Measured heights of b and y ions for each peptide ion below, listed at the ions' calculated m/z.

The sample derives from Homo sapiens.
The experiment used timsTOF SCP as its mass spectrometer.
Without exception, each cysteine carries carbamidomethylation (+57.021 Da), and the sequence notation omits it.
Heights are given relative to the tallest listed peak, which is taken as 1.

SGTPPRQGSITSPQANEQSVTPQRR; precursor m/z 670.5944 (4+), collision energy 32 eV
246.11=0.41 "b3"
329.19=0.60 "y5^2"
331.22=0.16 "y2"
378.73=0.56 "y6^2"
434.72=0.64 "b9^2"
440.21=0.26 "b5"
459.28=0.33 "y3"
585.30=0.82 "b12^2"
596.32=0.55 "b6"
607.82=0.54 "y10^2"
633.83=0.45 "b13^2"
643.33=0.68 "y11^2"
707.36=0.59 "y12^2"
755.89=0.63 "y13^2"
790.39=0.07 "b16^2"
799.41=0.65 "y14^2"
843.48=0.38 "y7"
849.93=1.00 "y15^2"
868.43=0.54 "b9"
1169.59=0.07 "b12"

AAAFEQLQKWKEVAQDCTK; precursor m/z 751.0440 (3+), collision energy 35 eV
214.12=0.20 "b3"
361.19=0.38 "b4"
361.66=0.35 "y6^2"
408.19=0.35 "y3"
490.23=0.53 "b5"
523.22=0.54 "y4"
539.76=0.14 "y9^2"
618.29=0.23 "b6"
632.80=0.53 "y10^2"
651.28=0.55 "y5"
651.35=0.35 "b11^2"
696.85=0.13 "y11^2"
715.88=0.23 "b12^2"
722.31=0.39 "y6"
731.37=0.29 "b7"
760.88=0.48 "y12^2"
765.41=0.24 "b13^2"
800.93=0.28 "b14^2"
817.42=0.46 "y13^2"
821.38=0.16 "y7"
859.43=0.40 "b8"
881.45=1.00 "y14^2"
945.97=0.39 "y15^2"
950.42=0.29 "y8"
987.53=0.12 "b9"
1002.49=0.58 "b17^2"
1019.51=0.28 "y16^2"
1055.03=0.28 "y17^2"
1078.52=0.28 "y9"
1090.54=0.13 "y18^2"
1173.61=0.15 "b10"
1264.60=0.19 "y10"

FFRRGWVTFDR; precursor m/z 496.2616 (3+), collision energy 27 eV
290.15=0.35 "y2"
295.14=0.28 "b2"
304.18=0.49 "b4^2"
437.21=0.44 "y3"
451.25=0.27 "b3"
518.77=0.59 "y8^2"
525.79=0.69 "b8^2"
538.26=0.52 "y4"
599.32=1.00 "b9^2"
637.33=0.36 "y5"
656.83=0.26 "b10^2"
664.37=0.25 "b5"
823.41=0.38 "y6"
880.43=0.36 "y7"

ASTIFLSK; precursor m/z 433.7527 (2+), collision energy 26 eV
234.14=0.75 "y2"
347.23=1.00 "y3"
494.30=0.43 "y4"
607.38=0.48 "y5"
708.43=0.72 "y6"
795.46=0.24 "y7"

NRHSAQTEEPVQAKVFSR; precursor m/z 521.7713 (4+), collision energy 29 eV
248.12=0.40 "b4^2"
262.15=0.20 "y2"
271.15=0.51 "b2"
283.64=0.70 "b5^2"
347.67=0.24 "b6^2"
354.21=0.71 "y6^2"
398.20=0.41 "b7^2"
408.21=0.81 "b3"
409.22=0.64 "y3"
418.24=1.00 "y7^2"
462.72=0.06 "b8^2"
467.78=0.36 "y8^2"
495.24=0.46 "b4"
508.29=0.39 "y4"
516.30=0.58 "y9^2"
527.24=0.75 "b9^2"
566.28=0.72 "b5"
575.77=0.61 "b10^2"
636.38=0.21 "y5"
645.35=0.37 "y11^2"
694.34=0.16 "b6"
695.87=0.40 "y12^2"
707.42=0.50 "y6"
788.89=0.26 "b14^2"
795.42=0.30 "y14^2"
835.48=0.52 "y7"
934.55=0.34 "y8"
1031.60=0.41 "y9"

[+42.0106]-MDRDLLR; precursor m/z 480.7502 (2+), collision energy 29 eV
288.20=0.33 "y2"
401.29=0.56 "y3"
445.19=0.60 "b3"
516.31=0.48 "y4"
560.21=1.00 "b4"
673.30=0.50 "b5"
786.38=0.47 "b6"

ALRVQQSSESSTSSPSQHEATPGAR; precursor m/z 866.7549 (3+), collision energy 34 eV
400.23=0.59 "y4"
419.71=0.64 "y8^2"
572.32=0.25 "y6"
575.78=0.49 "y11^2"
619.30=1.00 "y12^2"
637.82=0.10 "b12^2"
701.36=0.49 "y7"
783.45=0.11 "b7"
800.37=0.82 "y16^2"
838.42=0.44 "y8"
1324.62=0.61 "y13"

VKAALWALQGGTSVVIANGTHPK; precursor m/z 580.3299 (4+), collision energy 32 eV
244.17=0.76 "y2"
270.15=0.60 "y5^2"
327.17=0.84 "y6^2"
335.21=0.10 "b6^2"
370.24=0.36 "b4"
370.73=0.70 "b7^2"
419.23=0.37 "y8^2"
427.27=0.60 "b8^2"
482.27=0.51 "y4"
483.33=0.72 "b5"
539.29=1.00 "y5"
561.82=0.64 "y11^2"
653.34=0.88 "y6"
669.41=0.47 "b6"
724.37=0.67 "y7"
733.39=0.77 "y15^2"
740.45=0.57 "b7"
741.43=0.59 "b15^2"
789.93=0.69 "y16^2"
837.46=0.11 "y8"
853.53=0.59 "b8"
936.53=0.41 "y9"
981.59=0.21 "b9"

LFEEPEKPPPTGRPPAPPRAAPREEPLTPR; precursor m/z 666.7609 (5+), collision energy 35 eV
261.16=0.34 "b2"
272.17=0.23 "y2"
373.22=1.00 "y3"
390.20=0.71 "b3"
519.24=0.37 "b4"
583.36=0.42 "y5"
877.99=0.24 "y16^2"
926.51=0.63 "y17^2"
1094.60=0.62 "y9"

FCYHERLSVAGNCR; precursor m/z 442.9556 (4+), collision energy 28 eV
308.11=0.31 "b2"
335.15=0.15 "y2"
447.19=0.47 "b6^2"
449.19=0.53 "y3"
471.17=0.11 "b3"
503.73=0.28 "b7^2"
506.21=1.00 "y4"
547.25=0.70 "b8^2"
577.25=0.12 "y5"
581.29=0.63 "y10^2"
649.82=0.47 "y11^2"
676.32=0.34 "y6"
731.35=0.46 "y12^2"
763.35=0.11 "y7"

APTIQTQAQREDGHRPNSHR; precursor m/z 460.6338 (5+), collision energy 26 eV
270.14=0.61 "b3"
312.18=0.11 "y2"
383.23=0.78 "b4"
452.24=0.46 "y7^2"
480.75=0.64 "y8^2"
513.25=0.68 "y4"
610.31=0.50 "y5"
612.34=1.00 "b6"
844.41=0.38 "y14^2"

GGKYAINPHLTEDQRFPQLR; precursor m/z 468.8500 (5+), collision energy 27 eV
257.16=0.71 "y4^2"
288.20=0.78 "y2"
406.21=0.16 "b4"
408.75=0.62 "y6^2"
416.26=0.56 "y3"
469.75=1.00 "b9^2"
472.77=0.78 "y7^2"
477.25=1.00 "b5"
513.31=0.66 "y4"
530.29=0.41 "y8^2"
660.38=0.31 "y5"
704.37=0.81 "b7"
770.40=0.94 "y12^2"

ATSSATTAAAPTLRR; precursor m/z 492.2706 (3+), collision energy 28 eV
260.12=0.32 "b3"
321.71=0.65 "y5^2"
331.22=0.26 "y2"
347.16=0.30 "b4"
357.22=0.34 "y6^2"
428.26=0.34 "y8^2"
478.79=0.59 "y9^2"
519.24=0.32 "b6"
529.31=0.53 "y10^2"
564.83=0.50 "y11^2"
608.34=0.44 "y12^2"
642.40=0.28 "y5"
651.86=1.00 "y13^2"
702.38=0.23 "y14^2"
713.44=0.30 "y6"
784.48=0.30 "y7"